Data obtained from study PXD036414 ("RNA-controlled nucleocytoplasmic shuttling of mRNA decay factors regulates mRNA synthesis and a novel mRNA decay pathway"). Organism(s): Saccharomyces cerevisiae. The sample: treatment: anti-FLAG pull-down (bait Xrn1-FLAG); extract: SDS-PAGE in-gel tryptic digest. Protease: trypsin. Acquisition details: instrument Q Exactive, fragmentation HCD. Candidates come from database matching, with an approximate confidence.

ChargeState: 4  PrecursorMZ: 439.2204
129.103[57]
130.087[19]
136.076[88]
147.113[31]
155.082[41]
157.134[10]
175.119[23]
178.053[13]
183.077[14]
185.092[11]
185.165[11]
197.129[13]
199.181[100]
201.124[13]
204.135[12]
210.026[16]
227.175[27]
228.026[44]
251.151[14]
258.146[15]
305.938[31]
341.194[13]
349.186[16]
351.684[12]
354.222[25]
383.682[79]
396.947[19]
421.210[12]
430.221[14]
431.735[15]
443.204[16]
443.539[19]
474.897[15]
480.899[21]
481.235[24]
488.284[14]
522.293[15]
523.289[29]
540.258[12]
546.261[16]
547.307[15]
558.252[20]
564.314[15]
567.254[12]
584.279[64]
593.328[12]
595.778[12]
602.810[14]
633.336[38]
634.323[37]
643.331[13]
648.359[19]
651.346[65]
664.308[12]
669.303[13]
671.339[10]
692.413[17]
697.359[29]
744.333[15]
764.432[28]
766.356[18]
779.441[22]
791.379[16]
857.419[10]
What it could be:
1. EALLHTD(+57.02)GYINEHGK | 0.65
Precursor neutral mass: 1752.852 Da
Annotated peaks:
129.103: y1-H2O
130.087: y1-NH3
136.076: immonium Y
147.113: y1
183.077: b2-H2O
204.135: y2
341.194: y3
349.186: y6^2+
443.204: y11^3+
443.539: y11^3+ 13C
480.899: y12^3+
481.235: y12^3+ 13C
564.314: b5
567.254: y5-NH3
584.279: y5
595.778: y10^2+
664.308: y11^2+
697.359: y6